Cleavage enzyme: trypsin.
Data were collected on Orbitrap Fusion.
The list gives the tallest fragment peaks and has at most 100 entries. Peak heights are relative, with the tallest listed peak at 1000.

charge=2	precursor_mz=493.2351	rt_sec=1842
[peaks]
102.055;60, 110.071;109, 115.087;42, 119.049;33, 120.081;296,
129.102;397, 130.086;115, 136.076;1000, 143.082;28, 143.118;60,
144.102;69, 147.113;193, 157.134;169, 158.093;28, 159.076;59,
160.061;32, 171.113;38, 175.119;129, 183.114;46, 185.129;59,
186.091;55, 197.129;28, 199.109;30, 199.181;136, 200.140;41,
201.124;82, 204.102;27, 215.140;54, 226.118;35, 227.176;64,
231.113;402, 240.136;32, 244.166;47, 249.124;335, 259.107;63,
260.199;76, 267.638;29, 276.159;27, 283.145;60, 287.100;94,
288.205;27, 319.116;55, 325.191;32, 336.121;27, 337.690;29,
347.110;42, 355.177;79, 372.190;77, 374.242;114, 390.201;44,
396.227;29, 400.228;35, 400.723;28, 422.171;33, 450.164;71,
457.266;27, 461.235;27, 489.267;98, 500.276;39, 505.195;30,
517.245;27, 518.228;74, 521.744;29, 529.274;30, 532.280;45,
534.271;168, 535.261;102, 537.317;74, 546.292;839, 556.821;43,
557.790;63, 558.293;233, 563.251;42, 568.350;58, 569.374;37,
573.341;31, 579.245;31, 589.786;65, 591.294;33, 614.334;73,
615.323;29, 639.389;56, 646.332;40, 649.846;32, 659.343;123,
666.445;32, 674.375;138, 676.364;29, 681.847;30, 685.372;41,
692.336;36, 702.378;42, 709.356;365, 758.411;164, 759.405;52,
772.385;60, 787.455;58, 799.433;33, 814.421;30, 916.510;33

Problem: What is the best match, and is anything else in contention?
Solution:
  EFYGDNIK (prob. 99%)

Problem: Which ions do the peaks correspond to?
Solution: 147.113 y1, 260.199 y2, 374.242 y3, 489.267 y4, 546.292 y5, 709.356 y6, 355.177 y6++, 129.102 y1-H2O, 130.086 y1-NH3, 692.336 y6-NH3, 259.107 b2-H2O, 422.171 b3-H2O, 102.055 a1, 249.124 a2, 287.100 int(GDN), 336.121 int(YGD), 450.164 int(YGDN), 120.081 imm F, 136.076 imm Y

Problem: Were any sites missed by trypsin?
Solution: Zero missed sites.

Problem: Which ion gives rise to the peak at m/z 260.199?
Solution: The peak at m/z 260.199 belongs to y2, i.e. the last 2 residues (IK), charge 1+.

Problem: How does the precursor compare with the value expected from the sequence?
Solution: The m/z should be 493.2349 in theory, so the error is +0.4 ppm.

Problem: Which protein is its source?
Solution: Aldehyde dehydrogenase family 3 member A2 (A0A8D1HL72), residues 344 to 351 (not unique: other genes encoding it, 36).